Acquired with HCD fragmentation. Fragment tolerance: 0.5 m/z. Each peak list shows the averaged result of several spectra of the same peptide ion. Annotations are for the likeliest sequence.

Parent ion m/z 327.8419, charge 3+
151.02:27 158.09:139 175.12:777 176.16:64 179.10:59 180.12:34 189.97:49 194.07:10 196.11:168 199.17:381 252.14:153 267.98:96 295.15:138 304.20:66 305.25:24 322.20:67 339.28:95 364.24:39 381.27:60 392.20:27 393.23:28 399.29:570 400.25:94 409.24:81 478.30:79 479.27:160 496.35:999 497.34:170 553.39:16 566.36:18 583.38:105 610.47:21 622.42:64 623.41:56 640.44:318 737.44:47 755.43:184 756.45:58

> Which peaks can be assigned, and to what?
175.12 (y1 +R); 399.29 (y3 +SH); 496.35 (y4 +P); 640.44 (y6 +GS); 755.43 (y7 +D); 158.09 (y1-NH3); 295.15 (y2-NH3); 478.30 (y4-H2O); 479.27 (y4-NH3); 622.42 (y6-H2O); 737.44 (y7-H2O); 199.17 (a2); 583.38 (y5 or b6); 400.25 (y3 iso1); 497.34 (y4 iso1); 756.45 (y7 iso1)

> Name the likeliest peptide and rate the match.
LLDGSPSHR
How sure: secure

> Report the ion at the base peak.
The peak at m/z 496.35 belongs to y4, i.e. the last 4 residues (PSHR), charge 1+.

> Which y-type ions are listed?
y1, y3, y4, y6 and y7.

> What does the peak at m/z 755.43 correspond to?
It is y7 at m/z 755.43: the last 7 residues (DGSPSHR), charge 1+.